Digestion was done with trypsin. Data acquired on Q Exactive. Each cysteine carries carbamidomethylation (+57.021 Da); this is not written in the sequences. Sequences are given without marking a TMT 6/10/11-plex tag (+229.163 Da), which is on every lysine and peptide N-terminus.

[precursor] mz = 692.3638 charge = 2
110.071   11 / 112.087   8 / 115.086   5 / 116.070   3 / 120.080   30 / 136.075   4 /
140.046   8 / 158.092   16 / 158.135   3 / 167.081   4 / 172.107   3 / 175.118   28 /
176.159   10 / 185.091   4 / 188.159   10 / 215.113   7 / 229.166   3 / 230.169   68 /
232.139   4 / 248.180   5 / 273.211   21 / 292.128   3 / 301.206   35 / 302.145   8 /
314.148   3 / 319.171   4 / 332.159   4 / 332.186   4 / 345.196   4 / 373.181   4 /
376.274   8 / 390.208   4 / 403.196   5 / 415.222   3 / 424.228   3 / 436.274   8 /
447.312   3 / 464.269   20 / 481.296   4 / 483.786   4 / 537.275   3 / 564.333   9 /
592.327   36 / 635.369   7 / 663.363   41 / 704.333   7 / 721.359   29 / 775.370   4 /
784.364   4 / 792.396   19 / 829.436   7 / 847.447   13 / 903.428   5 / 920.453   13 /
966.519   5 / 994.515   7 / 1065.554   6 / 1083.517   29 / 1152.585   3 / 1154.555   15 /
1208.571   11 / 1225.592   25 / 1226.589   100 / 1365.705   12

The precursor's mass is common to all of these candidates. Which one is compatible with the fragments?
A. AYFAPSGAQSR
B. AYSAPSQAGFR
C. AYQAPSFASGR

Answer C: AYQAPSFASGR.

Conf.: 0.99
Peak annotations: 175.12 y1; 232.14 y2; 319.17 y3; 390.21 y4; 537.28 y5; 721.36 y7; 792.40 y8; 920.45 y9; 1083.52 y10; 301.21 b1; 464.27 b2; 592.33 b3; 663.36 b4; 847.45 b6; 994.52 b7; 1065.55 b8; 1152.59 b9; 158.09 y1-NH3; 215.11 y2-NH3; 302.15 y3-NH3; 373.18 y4-NH3; 704.33 y7-NH3; 775.37 y8-NH3; 903.43 y9-NH3; 829.44 b6-H2O; 273.21 a1; 436.27 a2; 564.33 a3; 635.37 a4; 966.52 a7; 167.08 internal-PS-H2O; 185.09 internal-PS; 292.13 internal-YQ; 314.15 internal-PSF-H2O; 332.16 internal-PSF; 403.20 internal-APSF; 112.09 imm(R-NH3); 120.08 imm(F); 136.08 imm(Y); 230.17 whole tag